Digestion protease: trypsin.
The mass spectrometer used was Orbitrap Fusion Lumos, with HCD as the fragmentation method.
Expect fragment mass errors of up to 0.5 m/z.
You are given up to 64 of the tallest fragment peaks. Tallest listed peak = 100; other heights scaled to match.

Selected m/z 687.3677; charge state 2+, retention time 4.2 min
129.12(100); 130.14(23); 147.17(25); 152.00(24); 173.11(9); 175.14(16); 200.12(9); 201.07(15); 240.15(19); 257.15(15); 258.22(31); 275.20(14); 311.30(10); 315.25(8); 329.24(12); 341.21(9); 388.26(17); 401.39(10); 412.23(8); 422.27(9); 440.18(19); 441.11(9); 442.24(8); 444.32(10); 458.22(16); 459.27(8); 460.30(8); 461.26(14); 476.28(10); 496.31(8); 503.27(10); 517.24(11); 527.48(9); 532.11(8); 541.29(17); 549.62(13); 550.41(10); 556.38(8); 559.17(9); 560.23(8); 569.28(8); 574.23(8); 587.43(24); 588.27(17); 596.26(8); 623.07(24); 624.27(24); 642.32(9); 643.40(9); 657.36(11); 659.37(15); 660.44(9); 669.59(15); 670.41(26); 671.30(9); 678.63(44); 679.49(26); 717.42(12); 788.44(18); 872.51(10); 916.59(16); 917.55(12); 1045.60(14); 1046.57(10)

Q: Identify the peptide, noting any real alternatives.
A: EAKEKAEAELQK (99%)

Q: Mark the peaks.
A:
y1-H2O	129.12
y1	147.17
a2	173.11
b2	201.07
y2-H2O	257.15
y2-NH3	258.22
y2	275.20
b3	329.24
y3	388.26
b4-H2O	440.18
b4	458.22
y4	517.24
b5-NH3	569.28
y10^2+	587.43
y11^2+	623.07
b6	657.36
prec-H2O^2+	678.63
y6	717.42
y7	788.44
y8	916.59
y8 13C	917.55
y9	1045.60
y9 13C	1046.57

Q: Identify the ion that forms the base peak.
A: Peak at m/z 129.12, assigned y1-H2O: the last residue (K), charge 1+ after loss of water.